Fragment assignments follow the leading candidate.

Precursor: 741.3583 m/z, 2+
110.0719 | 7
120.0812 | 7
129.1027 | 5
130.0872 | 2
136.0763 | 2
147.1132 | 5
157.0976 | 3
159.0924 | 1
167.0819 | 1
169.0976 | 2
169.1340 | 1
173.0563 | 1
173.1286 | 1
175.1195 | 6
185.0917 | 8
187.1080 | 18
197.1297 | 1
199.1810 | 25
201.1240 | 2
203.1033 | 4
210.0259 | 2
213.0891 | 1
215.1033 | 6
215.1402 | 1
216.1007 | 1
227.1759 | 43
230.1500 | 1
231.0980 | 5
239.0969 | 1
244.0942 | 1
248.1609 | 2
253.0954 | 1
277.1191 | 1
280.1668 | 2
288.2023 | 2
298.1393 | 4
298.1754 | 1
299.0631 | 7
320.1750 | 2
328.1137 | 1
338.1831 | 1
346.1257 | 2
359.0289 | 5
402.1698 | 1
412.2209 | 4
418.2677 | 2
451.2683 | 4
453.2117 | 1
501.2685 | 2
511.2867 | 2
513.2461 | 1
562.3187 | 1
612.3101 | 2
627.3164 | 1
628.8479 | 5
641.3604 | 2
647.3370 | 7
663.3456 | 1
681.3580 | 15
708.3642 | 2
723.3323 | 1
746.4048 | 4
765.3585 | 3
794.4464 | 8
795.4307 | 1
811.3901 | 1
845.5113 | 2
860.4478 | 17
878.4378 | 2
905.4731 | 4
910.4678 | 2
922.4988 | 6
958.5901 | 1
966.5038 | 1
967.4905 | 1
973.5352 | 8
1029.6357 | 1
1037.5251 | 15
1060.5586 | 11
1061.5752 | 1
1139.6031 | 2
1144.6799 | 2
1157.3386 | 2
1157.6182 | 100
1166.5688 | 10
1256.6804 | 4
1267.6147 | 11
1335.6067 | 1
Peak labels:
175.1195	y1+ +R
288.2023	y2+ +I
451.2683	y3+ +Y
681.3580	y5+ +TE
794.4464	y6+ +L
922.4988	y7+ +Q
1037.5251	y8+ +D
1166.5688	y9+ +E
1267.6147	y10+ +T
215.1033	b2+ +DV
663.3456	y5-H2O+
905.4731	y7-NH3+
298.1393	b3-H2O+
187.1080	a2+
328.1137	internal TED-H2O
346.1257	internal TED
136.0763	Y immonium
Putative peptide: DVTEDQLTEYIR - 0.99
Molecular formula: C63H100N16O25 | Theoretical neutral mass: 1480.7046 Da | Precursor mass error: -1.7 ppm | Bonds covered: 9 of 11 | Protein match: 37S ribosomal protein mrp51 (BJF96_g8574, A0A2J8F1V8) | Residues: 223-234 | Species: Verticillium dahliae

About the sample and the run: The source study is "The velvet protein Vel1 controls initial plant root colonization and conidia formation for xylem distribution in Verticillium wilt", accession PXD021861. Sample source (organism): Verticillium dahliae JR2. Sample details: strain: JR2; material: mycelium; medium: potato dextrose medium; time: 72 h growth; extract: GFP-Trap affinity pull-down. Proteolysis: trypsin. Recorded on Q Exactive HF. Processing: isotope clusters collapsed and converted to charge 1; other peaks left as measured.